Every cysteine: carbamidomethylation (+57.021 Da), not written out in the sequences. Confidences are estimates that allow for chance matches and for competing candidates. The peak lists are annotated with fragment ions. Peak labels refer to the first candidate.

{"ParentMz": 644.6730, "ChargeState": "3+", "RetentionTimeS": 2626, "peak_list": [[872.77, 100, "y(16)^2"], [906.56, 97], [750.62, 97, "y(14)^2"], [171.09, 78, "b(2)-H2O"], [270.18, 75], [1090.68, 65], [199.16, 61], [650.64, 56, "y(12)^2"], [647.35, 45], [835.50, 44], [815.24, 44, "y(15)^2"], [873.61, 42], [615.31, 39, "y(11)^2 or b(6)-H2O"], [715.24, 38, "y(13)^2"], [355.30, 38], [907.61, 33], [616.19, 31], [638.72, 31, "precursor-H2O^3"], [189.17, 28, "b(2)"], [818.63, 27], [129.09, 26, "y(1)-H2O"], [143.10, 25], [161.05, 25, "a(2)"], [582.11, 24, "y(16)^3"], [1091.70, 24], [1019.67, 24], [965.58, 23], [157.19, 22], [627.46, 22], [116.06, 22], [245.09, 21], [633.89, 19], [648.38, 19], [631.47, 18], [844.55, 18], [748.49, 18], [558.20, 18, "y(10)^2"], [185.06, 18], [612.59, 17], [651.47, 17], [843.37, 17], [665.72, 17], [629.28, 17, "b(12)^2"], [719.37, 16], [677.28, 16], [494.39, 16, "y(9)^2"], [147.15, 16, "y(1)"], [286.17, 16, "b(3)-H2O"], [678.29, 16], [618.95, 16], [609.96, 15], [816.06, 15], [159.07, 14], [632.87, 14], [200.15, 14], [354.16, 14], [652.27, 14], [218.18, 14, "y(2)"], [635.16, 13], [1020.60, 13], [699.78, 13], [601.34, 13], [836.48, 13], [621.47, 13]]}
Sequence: STDEAEALKGRVESLQAK, probability 0.99
Modified residues: none | Monoisotopic mass: 1930.9960 Da | Precursor mass error: +0.6 ppm | Explained intensity: 37% | Bonds covered: 10 of 17 | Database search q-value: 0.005 | Source protein: Uncharacterized protein (TGME49_239300, S8GG84) | Species: Toxoplasma gondii | Observed mass: 1930.997 Da | Stretches of unproven order: S1-T2, A7-L8, G10-V12, E13-Q16

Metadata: The sample was prepared from Toxoplasma gondii. Protease for the digest: trypsin. The instrument used was Orbitrap Eclipse. Fragment tolerance: 0.5 m/z.